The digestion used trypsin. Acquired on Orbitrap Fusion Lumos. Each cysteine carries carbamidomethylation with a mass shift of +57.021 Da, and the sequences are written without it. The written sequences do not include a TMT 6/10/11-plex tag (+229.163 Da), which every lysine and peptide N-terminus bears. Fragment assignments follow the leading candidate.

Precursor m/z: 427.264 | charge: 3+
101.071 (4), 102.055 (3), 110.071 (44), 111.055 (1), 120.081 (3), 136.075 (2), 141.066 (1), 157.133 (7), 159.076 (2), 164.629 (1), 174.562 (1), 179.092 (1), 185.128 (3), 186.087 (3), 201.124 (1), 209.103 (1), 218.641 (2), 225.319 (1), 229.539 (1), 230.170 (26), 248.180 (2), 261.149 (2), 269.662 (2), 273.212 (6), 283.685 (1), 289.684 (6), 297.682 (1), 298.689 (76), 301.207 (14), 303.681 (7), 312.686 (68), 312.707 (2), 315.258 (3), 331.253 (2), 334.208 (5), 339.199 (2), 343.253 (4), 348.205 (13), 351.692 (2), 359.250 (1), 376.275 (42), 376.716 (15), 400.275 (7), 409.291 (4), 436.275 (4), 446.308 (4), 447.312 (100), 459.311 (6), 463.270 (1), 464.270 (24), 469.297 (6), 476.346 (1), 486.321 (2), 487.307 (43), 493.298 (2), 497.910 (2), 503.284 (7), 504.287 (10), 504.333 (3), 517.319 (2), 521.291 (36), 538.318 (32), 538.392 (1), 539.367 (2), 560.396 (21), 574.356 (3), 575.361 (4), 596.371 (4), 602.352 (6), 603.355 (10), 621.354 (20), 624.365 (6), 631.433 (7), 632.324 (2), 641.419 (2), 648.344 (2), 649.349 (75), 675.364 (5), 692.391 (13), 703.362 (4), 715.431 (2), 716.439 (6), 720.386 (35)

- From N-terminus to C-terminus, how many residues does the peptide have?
  Length: 8 residues.

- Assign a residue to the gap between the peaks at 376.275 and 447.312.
  Measured gap 71.037 versus residue mass 71.037: a match to alanine (A).

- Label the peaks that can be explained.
  376.275 = y1 | 447.312 = y2 | 560.396 = y3 | 631.433 = y4 | 301.207 = b1 | 464.270 = b2 | 521.291 = b3 | 649.349 = b4 | 720.386 = b5 | 359.250 = y1-17 | 503.284 = b3-18 | 632.324 = b4-17 | 703.362 = b5-17 | 273.212 = a1 | 436.275 = a2 | 493.298 = a3 | 621.354 = a4 | 692.391 = a5 | 157.133 = int AL-28 | 185.128 = int AL | 186.087 = int GQ | 101.071 = imm. Q | 136.075 = imm. Y | 230.170 = cleaved tag

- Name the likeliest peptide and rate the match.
  AYGQALAK, 99%

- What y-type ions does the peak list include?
  y1, y2, y3 and y4.